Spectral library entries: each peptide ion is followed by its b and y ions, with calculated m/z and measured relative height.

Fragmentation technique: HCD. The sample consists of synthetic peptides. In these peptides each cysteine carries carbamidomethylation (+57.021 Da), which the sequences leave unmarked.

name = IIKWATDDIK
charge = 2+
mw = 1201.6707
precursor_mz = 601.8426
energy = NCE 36
147.1128 | 57 = y(1);
227.1754 | 13 = b(2);
260.1969 | 75 = y(2);
375.2238 | 18 = y(3);
488.7585 | 19 = y(8)++;
490.2508 | 10 = y(4);
541.3497 | 13 = b(4);
591.2985 | 28 = y(5);
612.3868 | 5 = b(5);
662.3356 | 66 = y(6);
848.4149 | 100 = y(7);
943.4883 | 2 = b(8);
976.5098 | 49 = y(8);
1089.5939 | 2 = y(9)

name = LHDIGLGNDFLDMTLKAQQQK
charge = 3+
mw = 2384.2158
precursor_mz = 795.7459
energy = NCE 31
147.1128 | 8 = y(1);
240.1343 | 3 = b(4)++;
251.1503 | 100 = b(2);
275.1714 | 7 = y(2);
365.7140 | 4 = y(6)++;
366.1772 | 68 = b(3);
403.2299 | 6 = y(3);
422.2560 | 3 = y(7)++;
468.2327 | 9 = b(9)++;
472.7798 | 4 = y(8)++;
479.2613 | 16 = b(4);
531.2885 | 9 = y(4);
536.2827 | 17 = b(5);
538.3000 | 11 = y(9)++;
541.7669 | 4 = b(10)++;
595.8135 | 5 = y(10)++;
602.3256 | 36 = y(5);
649.3668 | 17 = b(6);
652.3556 | 5 = y(11)++;
655.8224 | 5 = b(12)++;
706.3882 | 5 = b(7);
725.8898 | 8 = y(12)++;
730.4206 | 29 = y(6);
771.8665 | 1 = b(14)++;
783.4033 | 4 = y(13)++;
820.4312 | 4 = b(8);
840.4247 | 4 = y(14)++;
843.5047 | 17 = y(7);
868.9354 | 21 = y(15)++;
925.4775 | 8 = y(16)++;
927.9745 | 1 = b(17)++;
935.4581 | 21 = b(9);
944.5524 | 22 = y(8);
953.9882 | 31 = y(17)++;
992.0038 | 1 = b(18)++;
1010.5302 | 17 = y(18)++;
1068.0437 | 26 = y(19)++;
1075.5929 | 16 = y(9);
1082.5265 | 12 = b(10);
1190.6198 | 28 = y(10);
1195.6106 | 3 = b(11);
1303.7039 | 12 = y(11);
1310.6376 | 6 = b(12);
1441.6780 | 2 = b(13);
1450.7722 | 6 = y(12);
1542.7257 | 2 = b(14);
1565.7992 | 3 = y(13);
1655.8098 | 1 = b(15);
1679.8422 | 1 = y(14);
1736.8636 | 2 = y(15)

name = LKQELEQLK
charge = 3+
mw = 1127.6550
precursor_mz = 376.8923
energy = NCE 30
147.1128 | 100 = y(1);
242.1863 | 17 = b(2);
260.1969 | 42 = y(2);
370.2449 | 20 = b(3);
499.2875 | 61 = b(4);
508.2928 | 26 = y(8)++;
517.2980 | 45 = y(4);
630.3821 | 14 = y(5);
887.4833 | 11 = y(7)

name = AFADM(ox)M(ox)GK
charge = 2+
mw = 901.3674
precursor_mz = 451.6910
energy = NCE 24
147.1128 | 1 = y(1);
204.1343 | 1 = y(2);
219.1128 | 41 = b(2);
290.1499 | 4 = b(3);
307.1196 | 1 = y(5)++;
342.6382 | 8 = y(6)++;
351.1697 | 2 = y(3);
405.1768 | 1 = b(4);
416.1724 | 23 = y(7)++;
498.2051 | 7 = y(4);
613.2320 | 22 = y(5);
684.2691 | 100 = y(6);
699.2477 | 1 = b(6);
831.3375 | 4 = y(7)

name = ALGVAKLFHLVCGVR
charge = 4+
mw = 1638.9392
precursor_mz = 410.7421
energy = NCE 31
175.1190 | 26 = y(1);
185.1284 | 28 = b(2);
242.1499 | 3 = b(3);
331.2088 | 20 = y(3);
341.2183 | 5 = b(4);
420.7291 | 40 = y(7)++;
433.9167 | 13 = y(11)+++;
466.9395 | 5 = y(12)+++;
485.9466 | 38 = y(13)+++;
491.2395 | 95 = y(4);
494.2633 | 23 = y(8)++;
523.6413 | 7 = y(14)+++;
550.8053 | 35 = y(9)++;
590.3079 | 100 = y(5);
614.8528 | 33 = y(10)++;
650.3713 | 78 = y(11)++;
699.9056 | 5 = y(12)++;
703.3920 | 75 = y(6);
728.4163 | 17 = y(13)++;
840.4509 | 37 = y(7);
987.5193 | 23 = y(8);
1100.6034 | 9 = y(9)

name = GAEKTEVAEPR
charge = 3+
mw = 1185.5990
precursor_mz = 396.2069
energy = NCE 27
129.0659 | 18 = b(2);
136.5895 | 2 = y(2)++;
175.1190 | 9 = y(1);
236.6293 | 2 = y(4)++;
258.1085 | 2 = b(3);
272.1717 | 100 = y(2);
286.1635 | 1 = y(5)++;
308.6505 | 1 = b(6)++;
386.2034 | 5 = b(4);
401.2087 | 21 = y(7)++;
401.2143 | 21 = y(3);
465.2562 | 6 = y(8)++;
472.2514 | 83 = y(4);
487.2511 | 4 = b(5);
529.7775 | 8 = y(9)++;
571.3198 | 17 = y(5);
616.2937 | 42 = b(6);
700.3624 | 7 = y(6);
715.3621 | 14 = b(7);
786.3992 | 4 = b(8);
801.4101 | 17 = y(7)

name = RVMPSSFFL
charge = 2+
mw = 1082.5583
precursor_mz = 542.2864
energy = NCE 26
132.1019 | 12 = y(1);
256.1768 | 1 = b(2);
279.1703 | 29 = y(2);
329.6707 | 1 = b(6)++;
387.2173 | 9 = b(3);
403.2049 | 1 = b(7)++;
426.2387 | 1 = y(3);
476.7391 | 2 = b(8)++;
571.3021 | 3 = b(5);
658.3341 | 21 = b(6);
697.3555 | 3 = y(6);
805.4025 | 100 = b(7);
828.3961 | 1 = y(7);
952.4709 | 29 = b(8)

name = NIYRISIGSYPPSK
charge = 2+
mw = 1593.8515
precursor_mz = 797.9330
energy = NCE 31
147.1128 | 12 = y(1);
228.1343 | 3 = b(2);
234.1448 | 2 = y(2);
331.1976 | 12 = y(3);
428.2504 | 100 = y(4);
547.2987 | 2 = b(4);
591.3137 | 6 = y(5);
684.3695 | 3 = y(12)++;
735.3672 | 7 = y(7);
747.4148 | 2 = b(6);
848.4512 | 2 = y(8);
860.4988 | 7 = b(7);
1004.5524 | 16 = b(9);
1167.6157 | 86 = b(10)

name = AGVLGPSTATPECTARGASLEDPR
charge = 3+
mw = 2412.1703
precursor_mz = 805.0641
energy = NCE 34
129.0659 | 1 = b(2);
175.1190 | 10 = y(1);
228.1343 | 15 = b(3);
272.1717 | 100 = y(2);
341.2183 | 1 = b(4);
387.1987 | 1 = y(3);
398.2398 | 1 = b(5);
666.8199 | 3 = y(12)++;
716.3574 | 1 = y(6);
779.8676 | 11 = y(14)++;
787.3945 | 2 = y(7);
830.3914 | 8 = y(15)++;
844.4159 | 1 = y(8);
865.9100 | 8 = y(16)++;
916.4338 | 6 = y(17)++;
959.9498 | 6 = y(18)++;
1008.4762 | 17 = y(19)++;
1036.9869 | 17 = y(20)++;
1093.5289 | 2 = y(21)++;
1241.5830 | 1 = b(13);
1461.6750 | 1 = y(13)

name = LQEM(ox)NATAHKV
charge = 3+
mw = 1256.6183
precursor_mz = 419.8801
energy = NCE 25
118.0863 | 3 = y(1);
192.1237 | 3 = y(3)++;
227.6423 | 6 = y(4)++;
242.1499 | 52 = b(2);
246.1812 | 33 = y(2);
278.1661 | 14 = y(5)++;
313.6847 | 9 = y(6)++;
370.7061 | 5 = y(7)++;
371.1925 | 7 = b(3);
383.2401 | 34 = y(3);
444.2238 | 15 = y(8)++;
454.2773 | 45 = y(4);
508.7451 | 100 = y(9)++;
518.2279 | 10 = b(4);
555.3250 | 80 = y(5);
570.7770 | 4 = b(10)++;
572.7744 | 59 = y(10)++;
626.3621 | 14 = y(6);
632.2708 | 41 = b(5);
703.3079 | 7 = b(6);
740.4050 | 14 = y(7);
887.4404 | 3 = y(8)